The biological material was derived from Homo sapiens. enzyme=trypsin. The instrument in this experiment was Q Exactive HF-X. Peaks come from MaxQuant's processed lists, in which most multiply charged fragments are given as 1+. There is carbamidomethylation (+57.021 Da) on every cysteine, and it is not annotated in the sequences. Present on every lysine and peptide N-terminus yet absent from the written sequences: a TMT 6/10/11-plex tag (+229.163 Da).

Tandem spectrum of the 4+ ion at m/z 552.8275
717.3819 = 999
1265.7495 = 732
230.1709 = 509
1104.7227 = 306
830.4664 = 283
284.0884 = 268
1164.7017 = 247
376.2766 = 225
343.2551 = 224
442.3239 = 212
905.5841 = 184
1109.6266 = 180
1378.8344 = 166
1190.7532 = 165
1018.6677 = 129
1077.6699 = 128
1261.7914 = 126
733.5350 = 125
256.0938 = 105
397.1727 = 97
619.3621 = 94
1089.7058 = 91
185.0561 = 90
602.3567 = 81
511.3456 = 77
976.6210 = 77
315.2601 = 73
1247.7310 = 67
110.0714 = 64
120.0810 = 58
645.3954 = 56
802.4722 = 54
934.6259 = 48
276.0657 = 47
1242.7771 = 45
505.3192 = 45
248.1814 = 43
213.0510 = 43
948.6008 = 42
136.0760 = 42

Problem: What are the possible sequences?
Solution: LVCDLITSTKNEK
Probability: 99%

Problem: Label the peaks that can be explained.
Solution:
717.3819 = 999 b(4)
1265.7495 = 732 y(7)
230.1709 = 509 cleaved tag
1104.7227 = 306 ?
830.4664 = 283 b(5)
284.0884 = 268 ?
1164.7017 = 247 y(6)
376.2766 = 225 y(1)
343.2551 = 224 b(1)
442.3239 = 212 b(2)
905.5841 = 184 ?
1109.6266 = 180 ?
1378.8344 = 166 y(8)
1190.7532 = 165 ?
1018.6677 = 129 ?
1077.6699 = 128 y(5)
1261.7914 = 126 ?
733.5350 = 125 ?
256.0938 = 105 ?
397.1727 = 97 ?
619.3621 = 94 y(3)
1089.7058 = 91 ?
185.0561 = 90 ?
602.3567 = 81 b(3)
511.3456 = 77 ?
976.6210 = 77 y(4)
315.2601 = 73 a(1)
1247.7310 = 67 y(7)-H2O
110.0714 = 64 ?
120.0810 = 58 ?
645.3954 = 56 ?
802.4722 = 54 a(5)
934.6259 = 48 ?
276.0657 = 47 internal CD
1242.7771 = 45 ?
505.3192 = 45 y(2)
248.1814 = 43 ?
213.0510 = 43 ?
948.6008 = 42 ?
136.0760 = 42 ?

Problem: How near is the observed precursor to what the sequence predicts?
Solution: m/z (calc) = 552.8274; error = +0.2 ppm.